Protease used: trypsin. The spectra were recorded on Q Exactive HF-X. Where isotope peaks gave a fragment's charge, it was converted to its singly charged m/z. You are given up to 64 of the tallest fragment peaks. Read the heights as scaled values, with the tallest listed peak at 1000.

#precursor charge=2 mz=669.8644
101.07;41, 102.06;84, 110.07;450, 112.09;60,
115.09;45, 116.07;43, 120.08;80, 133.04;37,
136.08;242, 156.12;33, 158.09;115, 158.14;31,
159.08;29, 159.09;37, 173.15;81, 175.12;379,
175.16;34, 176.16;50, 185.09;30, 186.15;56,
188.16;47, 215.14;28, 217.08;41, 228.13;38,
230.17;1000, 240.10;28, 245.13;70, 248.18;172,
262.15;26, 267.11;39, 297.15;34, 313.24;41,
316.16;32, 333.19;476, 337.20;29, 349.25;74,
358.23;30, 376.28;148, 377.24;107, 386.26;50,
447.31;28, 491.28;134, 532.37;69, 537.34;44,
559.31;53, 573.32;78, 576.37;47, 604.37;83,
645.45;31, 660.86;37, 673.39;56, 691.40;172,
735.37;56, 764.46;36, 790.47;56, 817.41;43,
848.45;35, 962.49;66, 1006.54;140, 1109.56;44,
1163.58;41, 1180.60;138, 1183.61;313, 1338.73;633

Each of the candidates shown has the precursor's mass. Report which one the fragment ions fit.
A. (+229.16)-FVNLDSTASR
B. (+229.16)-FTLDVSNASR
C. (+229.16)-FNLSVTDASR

Which one? C, (+229.16)-FNLSVTDASR. Series b and y, matched ions: 6 for A, 6 for B and 12 for C.

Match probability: 99%
Fragment matches: 112.09 imm(R-NH3), 120.08 imm(F), 158.09 y(1)-NH3, 175.12 y(1), 230.17 whole tag, 245.13 y(2)-NH3, 262.15 y(2), 316.16 y(3)-NH3, 333.19 y(3), 349.25 a(1), 377.24 b(1), 491.28 b(2), 576.37 a(3), 604.37 b(3), 660.86 precursor-H2O^2+, 673.39 b(4)-H2O, 691.40 b(4), 735.37 y(7), 790.47 b(5), 848.45 y(8), 962.49 y(9), 1006.54 b(7), 1338.73 precursor